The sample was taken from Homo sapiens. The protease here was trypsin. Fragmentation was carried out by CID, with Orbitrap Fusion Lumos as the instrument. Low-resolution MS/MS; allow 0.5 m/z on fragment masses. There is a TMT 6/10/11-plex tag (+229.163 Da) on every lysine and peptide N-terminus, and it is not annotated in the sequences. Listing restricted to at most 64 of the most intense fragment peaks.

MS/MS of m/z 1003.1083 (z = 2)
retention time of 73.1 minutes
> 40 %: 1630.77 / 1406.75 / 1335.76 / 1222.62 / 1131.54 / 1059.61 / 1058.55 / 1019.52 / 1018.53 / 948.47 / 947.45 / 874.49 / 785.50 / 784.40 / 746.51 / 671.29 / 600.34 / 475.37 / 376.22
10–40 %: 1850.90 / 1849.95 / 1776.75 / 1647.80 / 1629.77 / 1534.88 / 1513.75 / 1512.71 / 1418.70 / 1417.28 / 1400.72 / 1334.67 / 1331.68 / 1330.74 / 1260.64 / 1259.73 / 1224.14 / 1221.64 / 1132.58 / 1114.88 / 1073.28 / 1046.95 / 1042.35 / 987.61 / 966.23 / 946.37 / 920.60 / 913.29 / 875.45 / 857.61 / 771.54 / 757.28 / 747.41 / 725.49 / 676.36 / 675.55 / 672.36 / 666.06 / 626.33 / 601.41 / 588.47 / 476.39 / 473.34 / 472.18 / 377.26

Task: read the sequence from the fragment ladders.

Since the precursor at m/z 1003.1083 has charge 2+, its neutral mass is 2004.202 Da.

y series, C-terminal end first, starting from the mass of water plus a proton (19.018):
y1 376.22: +357.20 = K(+229.16)
y2 475.37: +99.15 = V
y3 588.47: +113.10 = L/I
y4 675.55: +87.08 = S
y5 746.51: +70.96 = A
y6 874.49: +127.98 = Q
y7 987.61: +113.12 = L/I
y8 1058.55: +70.94 = A
y9 1221.64: +163.09 = Y
y10 1334.67: +113.03 = L/I
What remains between the final y ion and the whole peptide (MH+)? 670.54 = residues left unassigned

With a proton (1.007) as the starting point, the b ladder from the N-terminus reads:
b2 472.18: +471.17 = a gap that may be E + L/I, or N + Q, after taking off the terminal +229.16 (this step gives no order)
b3 600.34: +128.16 = Q
b4 671.29: +70.95 = A
b5 784.40: +113.11 = L/I
b6 947.45: +163.05 = Y
b7 1018.53: +71.08 = A
b8 1131.54: +113.01 = L/I
b9 1259.73: +128.19 = Q
b10 1330.74: +71.01 = A
b 1629.77: +299.03 = a gap that may be L/I + W (this step gives no order)
Whole peptide (MH+, less water) minus the last b ion: 357.43 = K(+229.16)

Together the steps give [gap 471.17]QALYALQASLVK, with each open stretch written as its mass. I and L are not distinguished.

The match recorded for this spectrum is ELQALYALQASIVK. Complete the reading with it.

471.17 = [TMT6plex]-EL (calculated 471.290)
The peptide's calculated mass is 2004.203 Da.

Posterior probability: 0.99
Annotation:
376.22 y1
475.37 y2
588.47 y3
675.55 y4
746.51 y5
874.49 y6
987.61 y7
1058.55 y8
1221.64 y9
1334.67 y10
472.18 b2
600.34 b3
671.29 b4
784.40 b5
947.45 b6
1018.53 b7
1131.54 b8
1259.73 b9
1330.74 b10
1629.77 b13
1400.72 b11-NH3
1512.71 b12-H2O
1513.75 b12-NH3
377.26 y1 iso1
476.39 y2 iso1
601.41 b3 iso1
672.36 b4 iso1
676.36 y4 iso1
1132.58 b8 iso1
1260.64 b9 iso1
1331.68 b10 iso1